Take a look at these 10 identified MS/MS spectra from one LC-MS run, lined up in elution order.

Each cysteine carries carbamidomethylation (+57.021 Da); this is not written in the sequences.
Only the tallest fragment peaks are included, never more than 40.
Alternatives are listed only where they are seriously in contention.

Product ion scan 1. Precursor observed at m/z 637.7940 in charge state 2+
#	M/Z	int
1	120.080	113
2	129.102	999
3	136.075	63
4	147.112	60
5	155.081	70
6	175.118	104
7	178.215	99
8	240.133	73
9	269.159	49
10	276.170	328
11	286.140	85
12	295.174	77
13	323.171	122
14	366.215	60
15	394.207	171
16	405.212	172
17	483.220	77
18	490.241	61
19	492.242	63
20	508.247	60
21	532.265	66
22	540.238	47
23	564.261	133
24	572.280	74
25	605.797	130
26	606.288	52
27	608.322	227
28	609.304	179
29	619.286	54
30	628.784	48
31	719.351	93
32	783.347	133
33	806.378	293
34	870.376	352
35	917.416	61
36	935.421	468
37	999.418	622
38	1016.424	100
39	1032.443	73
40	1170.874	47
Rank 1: FKESFAEM[Oxidation]NR
Probability: 99%
Other candidates: none close
Molecular formula: C55H83N15O18S
Taxon: Homo sapiens
Residues whose order the peaks leave open: F5-N9
Fragment matches:
| m/z | ion |
|---|---|
| 120.08 | immonium F |
| 175.12 | y1 |
| 276.17 | b2 |
| 405.21 | b3 |
| 492.24 | b4 |
| 564.26 | y9++ |
| 572.28 | y5-CH4SO |
| 605.80 | prec-CH4SO++ |
| 628.78 | prec-H2O++ |
| 783.35 | y6 |
| 806.38 | y7-CH4SO |
| 870.38 | y7 |
| 935.42 | y8-CH4SO |
| 999.42 | y8 |

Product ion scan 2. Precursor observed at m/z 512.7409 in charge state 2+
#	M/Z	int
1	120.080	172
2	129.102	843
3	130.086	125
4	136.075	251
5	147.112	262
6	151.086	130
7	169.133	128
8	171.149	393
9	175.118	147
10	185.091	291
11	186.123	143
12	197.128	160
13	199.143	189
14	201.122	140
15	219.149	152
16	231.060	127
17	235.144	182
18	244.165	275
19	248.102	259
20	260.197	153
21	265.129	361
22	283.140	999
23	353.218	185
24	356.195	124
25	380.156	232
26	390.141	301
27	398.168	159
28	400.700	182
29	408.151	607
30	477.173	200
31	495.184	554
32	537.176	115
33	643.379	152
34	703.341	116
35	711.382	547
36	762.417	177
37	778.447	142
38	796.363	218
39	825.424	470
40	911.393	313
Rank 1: LDCNFDIK
Probability: 90%
Other candidates: none close
Molecular formula: C44H69N11O15S
Taxon: Homo sapiens
Residues whose order the peaks leave open: C3-D6
Fragment matches:
| m/z | ion |
|---|---|
| 120.08 | immonium F |
| 129.10 | y1-H2O |
| 130.09 | y1-NH3 |
| 147.11 | y1 |
| 201.12 | a2 |
| 260.20 | y2 |
| 796.36 | y6 |
| 911.39 | y7 |

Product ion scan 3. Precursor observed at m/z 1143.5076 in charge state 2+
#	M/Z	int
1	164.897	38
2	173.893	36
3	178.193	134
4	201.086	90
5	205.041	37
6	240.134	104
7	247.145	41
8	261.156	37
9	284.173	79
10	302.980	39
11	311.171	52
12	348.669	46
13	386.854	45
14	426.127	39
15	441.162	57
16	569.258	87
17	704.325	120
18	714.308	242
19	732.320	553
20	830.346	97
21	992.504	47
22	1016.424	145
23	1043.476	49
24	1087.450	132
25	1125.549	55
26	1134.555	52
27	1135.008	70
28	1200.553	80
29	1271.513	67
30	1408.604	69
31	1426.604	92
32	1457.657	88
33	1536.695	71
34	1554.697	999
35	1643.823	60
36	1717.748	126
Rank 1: [Gln->pyro-Glu]-QEAEKYPGAELAWCQEEHK
Probability: 99%
Other candidates: none close
Molecular formula: C100H144N26O34S
Taxon: Homo sapiens
Residues whose order the peaks leave open: Q1-E4, G8-E10, C14-E17, H18-K19
Fragment matches:
| m/z | ion |
|---|---|
| 201.09 | internal EA |
| 284.17 | y2 |
| 441.16 | b4 |
| 569.26 | b5 |
| 704.33 | a6 |
| 714.31 | b6-H2O |
| 732.32 | b6 |
| 830.35 | y6 |
| 1016.42 | y7 |
| 1087.45 | y8 |
| 1135.01 | prec-NH3++ |
| 1200.55 | y9 |
| 1457.66 | y12 |
| 1536.70 | y13-H2O |
| 1554.70 | y13 |
| 1717.75 | y14 |

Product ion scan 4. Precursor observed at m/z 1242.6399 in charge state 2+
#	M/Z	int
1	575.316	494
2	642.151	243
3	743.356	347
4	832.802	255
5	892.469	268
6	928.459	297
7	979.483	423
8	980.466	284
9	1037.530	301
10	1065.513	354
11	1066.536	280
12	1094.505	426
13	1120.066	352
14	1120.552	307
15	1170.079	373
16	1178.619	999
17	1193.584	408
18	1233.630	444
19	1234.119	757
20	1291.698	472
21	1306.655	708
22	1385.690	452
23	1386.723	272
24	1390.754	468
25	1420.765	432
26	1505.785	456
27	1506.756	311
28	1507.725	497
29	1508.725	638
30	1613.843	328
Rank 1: LGIQTDDKGHIIVDEFQNTNVK
Probability: 90%
Other candidates: none close
Molecular formula: C108H174N30O37
Taxon: Homo sapiens
Residues whose order the peaks leave open: L1-D7, E15-Q17, N18-N20, V21-K22
Fragment matches:
| m/z | ion |
|---|---|
| 575.32 | y5 |
| 743.36 | b7 |
| 928.46 | b9 |
| 979.48 | y8 |
| 1037.53 | a10 |
| 1065.51 | b10 |
| 1094.51 | y9 |
| 1120.07 | b20++ |
| 1178.62 | b11 |
| 1193.58 | y10 |
| 1233.63 | prec-H2O++ |
| 1234.12 | prec-NH3++ |
| 1291.70 | b12 |
| 1306.66 | y11 |
| 1390.75 | b13 |
| 1505.79 | b14 |
| 1613.84 | y14 |

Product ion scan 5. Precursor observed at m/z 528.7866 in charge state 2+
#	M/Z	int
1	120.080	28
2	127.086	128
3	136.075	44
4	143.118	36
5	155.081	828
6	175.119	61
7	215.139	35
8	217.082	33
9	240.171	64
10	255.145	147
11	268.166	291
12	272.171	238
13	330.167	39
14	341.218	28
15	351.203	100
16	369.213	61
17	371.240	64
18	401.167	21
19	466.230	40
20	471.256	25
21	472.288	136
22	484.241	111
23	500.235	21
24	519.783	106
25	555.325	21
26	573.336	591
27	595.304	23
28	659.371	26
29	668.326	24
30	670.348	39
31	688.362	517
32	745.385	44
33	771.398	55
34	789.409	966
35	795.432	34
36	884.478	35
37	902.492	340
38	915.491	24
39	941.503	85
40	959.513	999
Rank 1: AVPGEVDTLR
Probability: 85%
Other candidates: anything else - 15%
Molecular formula: C45H77N13O16
Taxon: Homo sapiens
Residues whose order the peaks leave open: A1-P3, G4-D7, T8-L9
Fragment matches:
| m/z | ion |
|---|---|
| 143.12 | a2 |
| 175.12 | y1 |
| 240.17 | a3 |
| 268.17 | b3 |
| 330.17 | internal DTL |
| 371.24 | y3-H2O |
| 401.17 | internal GEVD |
| 519.78 | prec-H2O++ |
| 668.33 | b7 |
| 771.40 | y7-H2O |
| 789.41 | y7 |

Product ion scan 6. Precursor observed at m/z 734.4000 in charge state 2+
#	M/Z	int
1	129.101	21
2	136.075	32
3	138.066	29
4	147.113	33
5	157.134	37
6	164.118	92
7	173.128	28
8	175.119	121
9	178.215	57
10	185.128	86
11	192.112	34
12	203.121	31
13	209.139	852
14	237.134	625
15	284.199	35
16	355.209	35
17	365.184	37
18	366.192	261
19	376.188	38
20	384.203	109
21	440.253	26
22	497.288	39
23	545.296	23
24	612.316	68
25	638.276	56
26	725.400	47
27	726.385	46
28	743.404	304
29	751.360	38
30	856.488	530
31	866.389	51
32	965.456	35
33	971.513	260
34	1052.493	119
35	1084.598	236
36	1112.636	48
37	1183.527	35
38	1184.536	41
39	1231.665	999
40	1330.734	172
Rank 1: HVFIDLPTLQER
Probability: 99%
Other candidates: none close
Molecular formula: C67H106N18O19
Taxon: Homo sapiens
Residues whose order the peaks leave open: P7-E11
Fragment matches:
| m/z | ion |
|---|---|
| 175.12 | y1 |
| 209.14 | a2 |
| 237.13 | b2 |
| 366.19 | b3-H2O |
| 376.19 | internal FID |
| 384.20 | b3 |
| 440.25 | internal PTLQ |
| 497.29 | b4 |
| 612.32 | b5 |
| 725.40 | b6 |
| 743.40 | y6 |
| 856.49 | y7 |
| 971.51 | y8 |
| 1084.60 | y9 |
| 1231.67 | y10 |
| 1330.73 | y11 |

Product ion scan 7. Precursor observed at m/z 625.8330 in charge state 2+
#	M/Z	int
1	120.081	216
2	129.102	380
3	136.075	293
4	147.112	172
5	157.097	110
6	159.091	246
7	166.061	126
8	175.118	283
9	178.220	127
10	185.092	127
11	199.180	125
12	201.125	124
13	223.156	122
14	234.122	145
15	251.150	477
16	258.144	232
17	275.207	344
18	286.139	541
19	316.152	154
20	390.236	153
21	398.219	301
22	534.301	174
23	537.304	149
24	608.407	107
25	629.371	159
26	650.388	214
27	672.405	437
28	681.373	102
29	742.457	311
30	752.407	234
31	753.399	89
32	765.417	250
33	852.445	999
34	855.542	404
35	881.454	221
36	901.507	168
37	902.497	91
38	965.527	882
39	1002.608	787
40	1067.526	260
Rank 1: DGIISDIFDKK
Probability: 99%
Other candidates: none close
Molecular formula: C56H91N13O19
Taxon: Homo sapiens
Residues whose order the peaks leave open: D1-I3
Fragment matches:
| m/z | ion |
|---|---|
| 120.08 | immonium F |
| 129.10 | y1-H2O |
| 147.11 | y1 |
| 258.14 | a3 |
| 275.21 | y2 |
| 286.14 | b3 |
| 316.15 | internal ISD |
| 390.24 | y3 |
| 537.30 | y4 |
| 650.39 | y5 |
| 765.42 | y6 |
| 852.45 | y7 |
| 965.53 | y8 |

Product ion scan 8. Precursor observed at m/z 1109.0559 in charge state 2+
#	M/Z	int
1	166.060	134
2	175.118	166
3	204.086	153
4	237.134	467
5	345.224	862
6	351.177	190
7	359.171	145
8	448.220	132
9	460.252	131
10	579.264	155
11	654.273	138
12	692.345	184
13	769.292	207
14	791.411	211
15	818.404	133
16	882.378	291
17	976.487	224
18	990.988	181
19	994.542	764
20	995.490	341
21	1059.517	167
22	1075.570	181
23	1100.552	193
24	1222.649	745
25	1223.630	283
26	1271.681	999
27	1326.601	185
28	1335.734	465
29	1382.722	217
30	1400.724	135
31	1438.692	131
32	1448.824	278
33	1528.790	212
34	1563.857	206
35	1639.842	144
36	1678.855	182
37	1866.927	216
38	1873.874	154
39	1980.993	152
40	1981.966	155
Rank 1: VHNGMDDLILDGHNILDGLR
Probability: 99%
Other candidates: none close
Molecular formula: C94H153N29O31S
Taxon: Homo sapiens
Residues whose order the peaks leave open: G4-M5, L10-D11, G12-L16, G18-L19
Fragment matches:
| m/z | ion |
|---|---|
| 175.12 | y1 |
| 237.13 | b2 |
| 345.22 | y3 |
| 351.18 | b3 |
| 460.25 | y4 |
| 654.27 | b6 |
| 769.29 | b7 |
| 882.38 | b8 |
| 990.99 | y18++ |
| 994.54 | y9 |
| 1059.52 | y19++ |
| 1100.55 | prec-NH3++ |
| 1222.65 | y11 |
| 1335.73 | y12 |
| 1448.82 | y13 |
| 1563.86 | y14 |
| 1678.86 | y15 |
| 1866.93 | y17 |
| 1980.99 | y18 |
Probably mixed in: ASAFALQEQPVVNAVIDDTTK, 2+, precursor 1109.07. Ions: b5 448.22, y5 579.26, y6 692.35, y7 791.41, b8 818.40, y9 976.49, y12 1271.68, y14 1528.79

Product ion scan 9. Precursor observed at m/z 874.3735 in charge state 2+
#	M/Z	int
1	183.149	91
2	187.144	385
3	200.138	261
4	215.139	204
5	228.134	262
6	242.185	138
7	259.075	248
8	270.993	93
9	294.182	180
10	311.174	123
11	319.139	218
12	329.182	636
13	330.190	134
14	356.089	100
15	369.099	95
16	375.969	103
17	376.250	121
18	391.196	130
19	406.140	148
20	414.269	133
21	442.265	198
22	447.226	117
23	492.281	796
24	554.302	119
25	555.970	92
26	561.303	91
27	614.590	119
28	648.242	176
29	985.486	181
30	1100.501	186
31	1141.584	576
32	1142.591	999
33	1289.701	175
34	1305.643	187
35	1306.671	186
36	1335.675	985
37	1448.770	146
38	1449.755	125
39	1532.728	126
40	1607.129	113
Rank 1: [Gln->pyro-Glu]-QM[Oxidation]FGNADMNTFPTFK
Probability: 90%
Other candidates: none close
Molecular formula: C78H110N18O24S2
Taxon: Homo sapiens
Residues whose order the peaks leave open: Q1-M2, G4-A6, M8-F11, P12-T13, F14-K15
Fragment matches:
| m/z | ion |
|---|---|
| 259.08 | b2 |
| 294.18 | y2 |
| 319.14 | internal FGN |
| 406.14 | b3 |
| 447.23 | internal TFPT |
| 492.28 | y4 |
| 648.24 | b6 |
| 985.49 | y8 |
| 1100.50 | y9 |

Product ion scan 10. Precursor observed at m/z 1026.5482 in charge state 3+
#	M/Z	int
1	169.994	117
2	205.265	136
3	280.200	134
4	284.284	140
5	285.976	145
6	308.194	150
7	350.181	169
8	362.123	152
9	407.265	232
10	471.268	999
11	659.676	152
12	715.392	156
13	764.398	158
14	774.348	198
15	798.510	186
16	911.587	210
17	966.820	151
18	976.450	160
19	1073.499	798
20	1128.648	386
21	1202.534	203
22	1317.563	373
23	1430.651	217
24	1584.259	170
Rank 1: KLSTAIALIGCPPLVLLDEPTTGMDPQAR
Probability: 90%
Other candidates: none close
Molecular formula: C135H229N35O42S2
Taxon: Homo sapiens
Residues whose order the peaks leave open: K1-L8, G10-C11, P12-L16, G23-D25, P26-R29
Fragment matches:
| m/z | ion |
|---|---|
| 308.19 | internal PPL |
| 407.27 | internal PPLV |
| 471.27 | y4 |
| 774.35 | y7 |
| 798.51 | b8 |
| 911.59 | b9 |
| 976.45 | y9 |
| 1073.50 | y10 |
| 1128.65 | b11 |
| 1202.53 | y11 |
| 1317.56 | y12 |
| 1430.65 | y13 |

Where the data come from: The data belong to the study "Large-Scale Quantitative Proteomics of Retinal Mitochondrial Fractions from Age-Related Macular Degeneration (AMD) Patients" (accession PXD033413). Species sampled: Homo sapiens. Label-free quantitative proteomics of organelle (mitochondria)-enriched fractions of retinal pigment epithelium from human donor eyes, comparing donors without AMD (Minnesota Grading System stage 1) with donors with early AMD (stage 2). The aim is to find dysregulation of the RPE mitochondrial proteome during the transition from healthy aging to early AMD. The peptides come from proteins digested with trypsin. Spectrometer: Orbitrap Fusion Lumos.